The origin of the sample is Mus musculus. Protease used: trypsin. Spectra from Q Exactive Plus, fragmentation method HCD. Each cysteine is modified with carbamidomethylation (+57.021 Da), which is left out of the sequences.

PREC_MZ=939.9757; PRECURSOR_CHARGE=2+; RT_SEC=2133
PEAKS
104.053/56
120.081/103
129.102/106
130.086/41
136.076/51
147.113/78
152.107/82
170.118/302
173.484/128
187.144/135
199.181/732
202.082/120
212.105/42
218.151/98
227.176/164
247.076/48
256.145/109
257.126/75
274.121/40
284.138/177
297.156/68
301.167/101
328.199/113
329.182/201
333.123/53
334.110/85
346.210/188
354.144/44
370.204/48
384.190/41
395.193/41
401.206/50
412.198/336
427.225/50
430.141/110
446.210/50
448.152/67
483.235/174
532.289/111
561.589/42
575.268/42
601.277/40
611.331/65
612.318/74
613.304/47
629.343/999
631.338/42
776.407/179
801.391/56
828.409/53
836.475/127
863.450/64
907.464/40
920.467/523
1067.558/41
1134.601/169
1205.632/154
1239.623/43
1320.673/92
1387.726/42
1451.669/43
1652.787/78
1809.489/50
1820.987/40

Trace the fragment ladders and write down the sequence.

Precursor neutral mass is 1877.937 Da (m/z 939.9757, charge state 2+).

Take water plus a proton (19.018) as the start and read the y series from the C-terminus:
y1 147.113: +128.095 = K
y2 218.151: +71.038 = A
y3 346.210: +128.059 = Q
y4 532.289: +186.079 = W
y5 629.343: +97.054 = P
y6 776.407: +147.064 = F
y7 863.450: +87.043 = S
y8 920.467: +57.017 = G
y ion 1134.601: +214.134 = maybe L/I + T; order not shown
y ion 1205.632: +71.031 = A
y ion 1320.673: +115.041 = D
y ion 1652.787: +332.114 = a stretch that the mass alone does not identify
MH+ exceeds the last y ion by 226.16, corresponding to tentatively L/I + L/I

Sequence with mass gaps: [226.16][332.114]DA[214.134]GSFPWQAK.

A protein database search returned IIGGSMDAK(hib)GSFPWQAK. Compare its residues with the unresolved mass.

- II: calculated 226.168, observed 226.16
- GGSM: calculated 332.115, observed 332.114
- K(hib): calculated 214.132, observed 214.134
Whole peptide: calculated 1877.935 Da, measured 1877.937.

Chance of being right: 90%
Fragment assignments: immonium M 104.053, immonium F 120.081, y1-H2O 129.102, y1-NH3 130.086, y1 147.113, a2 199.181, internal GGS 202.082, y2 218.151, b2 227.176, internal MD 247.076, internal PW-CO 256.145, internal PW 284.138, y3-H2O 328.199, y3-NH3 329.182, internal GGSM 333.123, internal SMD 334.110, y3 346.210, internal DAK(hib) 401.206, internal PWQ 412.198, internal PWQA 483.235, y4 532.289, y5-NH3 612.318, y5 629.343, y6 776.407, y7 863.450, y8 920.467, y9 1134.601, y10 1205.632, y11 1320.673, y15 1652.787